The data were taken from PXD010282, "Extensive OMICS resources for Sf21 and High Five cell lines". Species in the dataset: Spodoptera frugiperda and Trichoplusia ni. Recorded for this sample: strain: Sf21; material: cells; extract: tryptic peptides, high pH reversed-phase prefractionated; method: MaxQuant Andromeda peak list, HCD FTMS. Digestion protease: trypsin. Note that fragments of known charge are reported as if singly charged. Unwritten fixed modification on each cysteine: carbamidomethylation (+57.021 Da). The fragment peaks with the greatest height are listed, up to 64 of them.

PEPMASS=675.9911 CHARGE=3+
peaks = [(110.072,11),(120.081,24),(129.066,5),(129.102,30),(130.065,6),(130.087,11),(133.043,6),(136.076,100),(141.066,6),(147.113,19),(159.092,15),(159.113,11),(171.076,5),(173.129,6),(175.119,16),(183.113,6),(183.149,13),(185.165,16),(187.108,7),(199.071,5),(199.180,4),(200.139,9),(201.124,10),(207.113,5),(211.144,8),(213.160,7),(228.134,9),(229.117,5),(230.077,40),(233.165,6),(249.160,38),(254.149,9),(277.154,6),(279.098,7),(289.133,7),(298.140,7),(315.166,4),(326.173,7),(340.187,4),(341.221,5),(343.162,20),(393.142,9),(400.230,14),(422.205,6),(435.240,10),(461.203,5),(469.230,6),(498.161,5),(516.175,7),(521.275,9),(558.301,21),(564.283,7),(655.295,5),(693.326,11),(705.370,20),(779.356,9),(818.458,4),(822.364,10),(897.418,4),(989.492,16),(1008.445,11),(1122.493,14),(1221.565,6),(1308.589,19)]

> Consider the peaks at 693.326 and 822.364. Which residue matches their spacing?
The match is glutamate (E): gap 129.038, residue mass 129.043.

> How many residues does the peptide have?
Length: 16 residues.

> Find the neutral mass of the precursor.
Computed: 2024.951 Da. Method: (m/z − 1.00728) × 3.

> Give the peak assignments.
147.113: y1
435.240: y3
564.283: y4
693.326: y5
822.364: y6
1008.445: y7
1122.493: y8
1221.565: y9
1308.589: y10
277.154: b2
129.102: y1-H2O
130.087: y1-NH3
249.160: a2
343.162: DNL internal
393.142: YDN internal
133.043: immonium C(cam)
136.076: immonium Y
159.092: immonium W

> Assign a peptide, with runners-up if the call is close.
{"LYDNLVSVNWEEECKK": 0.99}

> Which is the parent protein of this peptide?
acid phosphatase (SFRICE_004004, A0A2H1V4F9, Spodoptera frugiperda), residues 344 to 359 (other genes whose proteins hold it: 1).

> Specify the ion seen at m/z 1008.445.
The ion at m/z 1008.445 is y7, corresponding to the last 7 residues (WEEECKK), charge 1+.

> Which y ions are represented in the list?
y1, y3, y4, y5, y6, y7, y8, y9 and y10.